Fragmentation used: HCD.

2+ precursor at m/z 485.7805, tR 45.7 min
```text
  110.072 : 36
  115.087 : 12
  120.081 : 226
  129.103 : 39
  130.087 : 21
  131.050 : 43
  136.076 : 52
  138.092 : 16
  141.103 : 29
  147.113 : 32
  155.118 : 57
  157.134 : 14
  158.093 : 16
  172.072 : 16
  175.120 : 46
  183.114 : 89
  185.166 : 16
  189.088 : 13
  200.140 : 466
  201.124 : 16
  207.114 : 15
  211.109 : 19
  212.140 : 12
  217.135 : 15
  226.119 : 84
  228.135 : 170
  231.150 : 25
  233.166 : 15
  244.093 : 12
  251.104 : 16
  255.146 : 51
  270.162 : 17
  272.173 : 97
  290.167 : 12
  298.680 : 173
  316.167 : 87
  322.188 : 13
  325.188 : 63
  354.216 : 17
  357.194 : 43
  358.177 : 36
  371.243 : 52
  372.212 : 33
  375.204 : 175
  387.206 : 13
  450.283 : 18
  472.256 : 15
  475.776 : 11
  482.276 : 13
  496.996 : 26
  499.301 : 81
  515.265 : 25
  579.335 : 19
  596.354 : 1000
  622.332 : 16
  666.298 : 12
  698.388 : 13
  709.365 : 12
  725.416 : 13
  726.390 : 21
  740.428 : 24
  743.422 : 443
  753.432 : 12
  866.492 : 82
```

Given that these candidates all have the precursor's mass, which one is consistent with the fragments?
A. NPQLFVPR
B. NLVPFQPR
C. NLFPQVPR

Which one? C, NLFPQVPR.

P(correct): 99%
Assignments:
175.120  y1
272.173  y2
371.243  y3
499.301  y4
596.354  y5
298.680  y5 2+
743.422  y6
372.212  y6 2+
228.135  b2
375.204  b3
472.256  b4
158.093  y1-NH3
255.146  y2-NH3
354.216  y3-NH3
482.276  y4-NH3
290.167  y5-NH3 2+
726.390  y6-NH3
211.109  b2-NH3
357.194  b3-H2O
358.177  b3-NH3
200.140  a2
226.119  internal-PQ
325.188  internal-PQV
120.081  Imm-F